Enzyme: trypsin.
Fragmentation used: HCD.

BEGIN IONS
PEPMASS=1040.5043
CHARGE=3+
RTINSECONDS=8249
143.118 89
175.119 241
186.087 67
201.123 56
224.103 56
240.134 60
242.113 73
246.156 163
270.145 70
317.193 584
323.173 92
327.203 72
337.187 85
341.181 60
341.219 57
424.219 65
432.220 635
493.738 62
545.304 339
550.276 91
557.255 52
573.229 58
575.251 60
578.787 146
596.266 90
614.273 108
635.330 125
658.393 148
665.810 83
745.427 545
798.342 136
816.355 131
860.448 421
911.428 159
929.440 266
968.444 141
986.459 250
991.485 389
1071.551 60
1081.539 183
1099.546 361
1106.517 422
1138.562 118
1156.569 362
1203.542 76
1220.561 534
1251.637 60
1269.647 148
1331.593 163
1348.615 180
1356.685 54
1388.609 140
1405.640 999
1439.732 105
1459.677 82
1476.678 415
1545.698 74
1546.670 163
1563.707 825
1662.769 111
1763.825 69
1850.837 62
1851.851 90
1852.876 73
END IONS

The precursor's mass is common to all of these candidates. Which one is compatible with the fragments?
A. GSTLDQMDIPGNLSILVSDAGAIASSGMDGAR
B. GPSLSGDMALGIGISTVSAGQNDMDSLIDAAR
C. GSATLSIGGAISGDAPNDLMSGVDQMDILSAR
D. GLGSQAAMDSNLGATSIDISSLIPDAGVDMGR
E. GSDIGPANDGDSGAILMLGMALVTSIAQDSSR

Choice B (GPSLSGDMALGIGISTVSAGQNDMDSLIDAAR). Matched b and y ions by option: 2 for A, 27 for B, 2 for C, 1 for D and 2 for E.

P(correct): 99%
Identified fragments: 175.119 y1; 246.156 y2; 317.193 y3; 432.220 y4; 545.304 y5; 658.393 y6; 745.427 y7; 860.448 y8; 991.485 y9; 1106.517 y10; 1220.561 y11; 1348.615 y12; 1405.640 y13; 1476.678 y14; 1563.707 y15; 1662.769 y16; 1763.825 y17; 1850.837 y18; 242.113 b3; 614.273 b7; 816.355 b9; 929.440 b10; 986.459 b11; 1099.546 b12; 1156.569 b13; 1269.647 b14; 1356.685 b15; 1203.542 y11-17; 1331.593 y12-17; 665.810 y12-18^2; 1388.609 y13-17; 1545.698 y15-18; 1546.670 y15-17; 224.103 b3-18; 337.187 b4-18; 424.219 b5-18; 596.266 b7-18; 798.342 b9-18; 911.428 b10-18; 968.444 b11-18; 1081.539 b12-18; 1138.562 b13-18; 1251.637 b14-18; 1439.732 b16-18; 1071.551 a12; 186.087 internal GQ; 201.123 internal SL; 341.219 internal LGIG; 557.255 internal PSLSGD; 1851.851 y18 isotope